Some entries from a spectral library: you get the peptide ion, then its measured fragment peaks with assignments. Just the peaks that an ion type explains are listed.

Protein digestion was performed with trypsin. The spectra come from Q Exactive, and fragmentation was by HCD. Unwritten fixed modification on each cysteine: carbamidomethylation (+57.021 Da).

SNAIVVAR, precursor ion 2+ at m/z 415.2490
60.045=18 (a1)
72.082=18 (V immonium)
86.097=100 (L/I immonium)
112.088=4 (R-NH3 immonium)
158.093=10 (y1-NH3)
174.087=7 (a2)
175.119=35 (y1)
185.056=11 (b2-NH3)
202.082=69 (b2)
229.131=5 (y2-NH3)
245.124=2 (a3)
246.156=6 (y2)
255.110=2 (b3-H2O)
256.093=6 (b3-NH3)
273.120=40 (b3)
345.224=20 (y3)
358.209=2 (a4)
369.178=6 (b4-NH3)
386.203=2 (b4)
427.268=2 (y4-NH3)
444.293=85 (y4)
557.378=36 (y5)
628.415=34 (y6)
Posterior probability: 99%

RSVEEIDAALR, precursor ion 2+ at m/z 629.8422
102.056=22 (E immonium)
157.109=22 (y1-H2O)
158.093=13 (y1-NH3)
175.119=99 (y1)
271.177=13 (y2-NH3)
430.278=100 (y4)
551.783=49 (y10++)
601.296=13 (b5)
620.829=15 (precursor-H2O++)
621.333=96 (precursor-NH3++)
829.406=71 (b7)
900.439=13 (b8)
971.474=16 (b9)
1084.568=25 (b10)
1085.540=11 (y10-NH3)
1102.568=17 (y10)
Posterior probability: 99%

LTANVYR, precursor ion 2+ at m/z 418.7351
72.082=21 (V immonium)
74.061=12 (T immonium)
86.097=100 (L/I immonium)
87.056=5 (N immonium)
112.087=6 (R-NH3 immonium)
136.076=11 (Y immonium)
145.097=2 (int(TA-CO))
155.082=2 (int(TA-H2O))
158.092=6 (y1-NH3)
173.092=3 (int(TA))
175.119=41 (y1)
187.144=20 (a2)
197.129=9 (b2-H2O)
215.139=14 (b2)
321.156=2 (y2-NH3)
338.181=6 (y2)
437.252=3 (y3)
534.266=2 (y4-NH3)
551.294=11 (y4)
622.331=33 (y5)
723.378=17 (y6)
Posterior probability: 99%